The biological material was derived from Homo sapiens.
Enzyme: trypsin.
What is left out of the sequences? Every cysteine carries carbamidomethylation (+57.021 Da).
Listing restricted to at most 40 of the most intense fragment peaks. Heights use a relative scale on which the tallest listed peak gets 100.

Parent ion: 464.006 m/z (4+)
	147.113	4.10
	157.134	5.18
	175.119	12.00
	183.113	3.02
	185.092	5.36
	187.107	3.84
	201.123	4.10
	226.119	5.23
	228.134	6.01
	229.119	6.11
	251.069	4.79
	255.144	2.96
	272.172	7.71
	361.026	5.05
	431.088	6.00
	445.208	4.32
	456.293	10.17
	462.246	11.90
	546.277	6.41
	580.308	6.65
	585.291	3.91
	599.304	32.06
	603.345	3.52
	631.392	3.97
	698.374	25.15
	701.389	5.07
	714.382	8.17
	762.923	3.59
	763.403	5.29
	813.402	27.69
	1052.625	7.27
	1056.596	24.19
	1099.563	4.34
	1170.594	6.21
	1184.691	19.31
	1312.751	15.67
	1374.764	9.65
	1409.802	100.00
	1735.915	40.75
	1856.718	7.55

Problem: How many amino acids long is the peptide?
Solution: A total of 16 residues.

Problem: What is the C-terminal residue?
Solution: Arginine [R].

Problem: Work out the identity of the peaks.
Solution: 1409.802: y12+, 1735.915: y15-H2O+, 1056.596: y9+, 1184.691: y10+, 1312.751: y11+, 175.119: y1+, 272.172: y2+, 228.134: b2+, 226.119: PQ internal, 631.392: y5+, 762.923: y13++, 255.144: y2-NH3+

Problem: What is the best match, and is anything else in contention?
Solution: VQTDPQKPRGDVFIPR
Match confidence: high